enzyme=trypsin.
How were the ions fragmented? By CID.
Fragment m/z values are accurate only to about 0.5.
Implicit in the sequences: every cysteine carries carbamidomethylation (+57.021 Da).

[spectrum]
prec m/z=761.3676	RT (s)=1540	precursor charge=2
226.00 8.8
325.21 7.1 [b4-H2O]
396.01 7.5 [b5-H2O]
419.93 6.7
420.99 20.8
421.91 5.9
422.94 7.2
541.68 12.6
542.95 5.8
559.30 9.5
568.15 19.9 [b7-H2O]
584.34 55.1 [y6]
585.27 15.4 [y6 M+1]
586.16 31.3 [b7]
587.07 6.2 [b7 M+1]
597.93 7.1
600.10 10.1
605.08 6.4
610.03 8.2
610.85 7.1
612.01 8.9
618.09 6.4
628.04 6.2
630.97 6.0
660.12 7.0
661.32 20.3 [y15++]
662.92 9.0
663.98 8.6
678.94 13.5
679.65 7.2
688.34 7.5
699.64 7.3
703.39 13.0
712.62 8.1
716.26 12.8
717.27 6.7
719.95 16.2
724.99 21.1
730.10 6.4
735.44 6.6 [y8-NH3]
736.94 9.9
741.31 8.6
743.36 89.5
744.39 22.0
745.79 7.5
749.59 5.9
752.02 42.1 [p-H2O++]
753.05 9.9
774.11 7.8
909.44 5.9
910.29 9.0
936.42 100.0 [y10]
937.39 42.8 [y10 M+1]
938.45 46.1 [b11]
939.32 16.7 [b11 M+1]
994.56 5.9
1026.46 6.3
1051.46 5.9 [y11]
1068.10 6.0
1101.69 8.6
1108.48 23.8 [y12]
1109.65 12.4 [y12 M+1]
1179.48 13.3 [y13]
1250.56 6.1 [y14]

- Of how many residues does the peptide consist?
  Peptide length = 17 residues.

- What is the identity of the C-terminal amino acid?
  Residue: arginine (R).

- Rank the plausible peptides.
  EAAAAGDPSPAPPSGAR - near certain

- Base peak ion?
  m/z 936.42 is assigned as y10, that is, the last 10 residues (PSPAPPSGAR), charge 1+.

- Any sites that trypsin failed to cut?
  No missed cleavages.

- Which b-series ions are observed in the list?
  b7 and b11.